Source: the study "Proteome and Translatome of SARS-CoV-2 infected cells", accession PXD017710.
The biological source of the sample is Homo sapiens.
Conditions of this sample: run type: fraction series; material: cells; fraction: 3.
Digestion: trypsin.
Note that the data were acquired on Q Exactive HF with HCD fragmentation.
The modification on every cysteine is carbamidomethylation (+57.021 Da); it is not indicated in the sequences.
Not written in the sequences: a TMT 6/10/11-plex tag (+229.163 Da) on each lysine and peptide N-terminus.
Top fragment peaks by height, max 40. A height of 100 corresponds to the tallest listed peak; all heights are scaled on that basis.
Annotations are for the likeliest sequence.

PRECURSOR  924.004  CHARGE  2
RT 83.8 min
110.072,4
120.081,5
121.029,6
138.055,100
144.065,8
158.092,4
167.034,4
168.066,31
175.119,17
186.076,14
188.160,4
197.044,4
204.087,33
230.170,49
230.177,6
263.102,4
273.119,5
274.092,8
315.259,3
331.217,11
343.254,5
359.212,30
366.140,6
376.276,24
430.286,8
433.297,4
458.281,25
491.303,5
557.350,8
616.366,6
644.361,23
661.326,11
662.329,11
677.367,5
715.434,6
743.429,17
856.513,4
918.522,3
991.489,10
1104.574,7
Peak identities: 376.276 (y1 +K) | 491.303 (y2 +D) | 677.367 (y4 +GE) | 991.489 (y7 +GEQ) | 1104.574 (y8 +I) | 359.212 (b1 +E) | 458.281 (b2 +V) | 644.361 (b3 +W) | 743.429 (b4 +V) | 856.513 (b5 +I) | 331.217 (a1) | 430.286 (a2) | 616.366 (a3) | 715.434 (a4) | 230.170 (tag ion)
Peptide matches:
* EVWVIGEQGEDK	secure
Molecular formula: C77[13C]8H133N17[15N]2O26
Intensity explained: 43%
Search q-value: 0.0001
Taxon: Homo sapiens
Observed mass: 1845.993 Da
Residues the ladder does not order: G6-Q8, G9-E10